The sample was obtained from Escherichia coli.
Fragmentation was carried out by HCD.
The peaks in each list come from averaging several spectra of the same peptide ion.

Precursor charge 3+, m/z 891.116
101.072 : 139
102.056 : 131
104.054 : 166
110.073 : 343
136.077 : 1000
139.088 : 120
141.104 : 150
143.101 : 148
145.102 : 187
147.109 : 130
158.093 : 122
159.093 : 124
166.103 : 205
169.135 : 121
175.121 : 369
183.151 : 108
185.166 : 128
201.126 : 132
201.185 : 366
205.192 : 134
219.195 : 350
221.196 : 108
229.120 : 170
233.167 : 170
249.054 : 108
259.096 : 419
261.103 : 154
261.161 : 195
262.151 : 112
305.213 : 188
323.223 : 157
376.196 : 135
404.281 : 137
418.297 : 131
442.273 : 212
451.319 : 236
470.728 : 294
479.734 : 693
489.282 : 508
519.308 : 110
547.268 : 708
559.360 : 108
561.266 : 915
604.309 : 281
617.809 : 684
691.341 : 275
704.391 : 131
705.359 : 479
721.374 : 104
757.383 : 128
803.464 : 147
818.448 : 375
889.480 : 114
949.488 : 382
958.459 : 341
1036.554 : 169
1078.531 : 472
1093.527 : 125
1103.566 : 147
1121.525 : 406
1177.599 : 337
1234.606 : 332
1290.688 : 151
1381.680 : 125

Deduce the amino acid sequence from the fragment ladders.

The precursor, m/z 891.116 with charge state 3+, has neutral mass 2670.326 Da.

y ladder from the C-terminus, baseline water + proton = 19.018:
y1 175.121: +156.103 = R
y2 262.151: +87.030 = S
y3 376.196: +114.045 = N
y4 489.282: +113.086 = L/I
y5 604.309: +115.027 = D
y6 705.359: +101.050 = T
y7 818.448: +113.089 = L/I
y8 949.488: +131.040 = M
y9 1078.531: +129.043 = E
y10 1177.599: +99.068 = V
y11 1290.688: +113.089 = L/I
Difference between MH+ and the last y ion: 1380.65 = a gap that this step does not resolve

b ions read from the N-terminal end; the starting point is a proton (1.007):
b1 442.273: +441.266 = H with the terminal +304.21
b? 757.383: +315.110 = a gap (could be E + W, in either order)
b? 958.459: +201.076 = a gap (could be N + S, in either order)
b? 1121.525: +163.066 = Y
b? 1234.606: +113.081 = L/I
b? 1381.680: +147.074 = F

Together the steps give [iTRAQ8plex]-H(315.110 Da)(201.076 Da)YLFLVEMLTDLNSR, with each open stretch written as its mass. Read L as L or I.

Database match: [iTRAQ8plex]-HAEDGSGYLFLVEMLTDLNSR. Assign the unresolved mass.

Gap 315.110 -> AED (315.107)
Gap 201.076 -> GSG (201.075)
Peptide mass: 2670.327 Da (calculated).

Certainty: confident
Assigned peaks: y1 +R (175.121) | y2 +S (262.151) | y3 +N (376.196) | y4 +L (489.282) | y5 +D (604.309) | y6 +T (705.359) | y7 +L (818.448) | y8 +M (949.488) | y9 +E (1078.531) | y10 +V (1177.599) | y11 +L (1290.688) | b1 +[iTRAQ8plex]-H (442.273) | b4 +AED (757.383) | b7 +GSG (958.459) | b7^2 (479.734) | b8 +Y (1121.525) | b8^2 (561.266) | b9 +L (1234.606) | b9^2 (617.809) | b10 +F (1381.680) | b10^2 (691.341) | y1-17 (158.093) | b7-18^2 (470.728) | a8 (1093.527) | internal-VE-28 (201.126) | internal-VE (229.120) | internal-LF-28 (233.167) | internal-LF (261.161) | imm E (102.056) | imm M (104.054) | imm H (110.073) | imm Y (136.077) | intact tag (305.213)